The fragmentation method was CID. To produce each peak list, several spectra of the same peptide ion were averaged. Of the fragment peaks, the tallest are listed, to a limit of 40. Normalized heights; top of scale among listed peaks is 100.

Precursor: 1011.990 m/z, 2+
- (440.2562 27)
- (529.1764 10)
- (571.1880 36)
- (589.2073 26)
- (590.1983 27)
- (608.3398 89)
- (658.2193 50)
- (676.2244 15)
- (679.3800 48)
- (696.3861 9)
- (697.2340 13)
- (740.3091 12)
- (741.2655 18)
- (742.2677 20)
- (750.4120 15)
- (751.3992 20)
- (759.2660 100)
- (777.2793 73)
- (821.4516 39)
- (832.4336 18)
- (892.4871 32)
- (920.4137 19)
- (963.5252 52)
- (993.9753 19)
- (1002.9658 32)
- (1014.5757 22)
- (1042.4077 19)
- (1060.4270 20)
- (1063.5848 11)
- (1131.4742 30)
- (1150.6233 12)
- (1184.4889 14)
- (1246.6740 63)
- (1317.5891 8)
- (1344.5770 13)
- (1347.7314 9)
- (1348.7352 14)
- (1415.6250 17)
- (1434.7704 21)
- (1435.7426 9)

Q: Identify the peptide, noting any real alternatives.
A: DDEAGTSTPSVAAAAAPAPAPR, 0.99

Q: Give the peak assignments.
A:
y4 440.2562
y6 608.3398
y7 679.3800
y8 750.4120
y9 821.4516
y10 892.4871
y11 963.5252
y14 1246.6740
y15 1347.7314
y16 1434.7704
y19^2 832.4336
b6 589.2073
b7 676.2244
b8 777.2793
b11 1060.4270
b12 1131.4742
b15 1344.5770
b16 1415.6250
b6-H2O 571.1880
b7-H2O 658.2193
b8-H2O 759.2660
b11-H2O 1042.4077
b13-H2O 1184.4889
precursor-H2O^2 1002.9658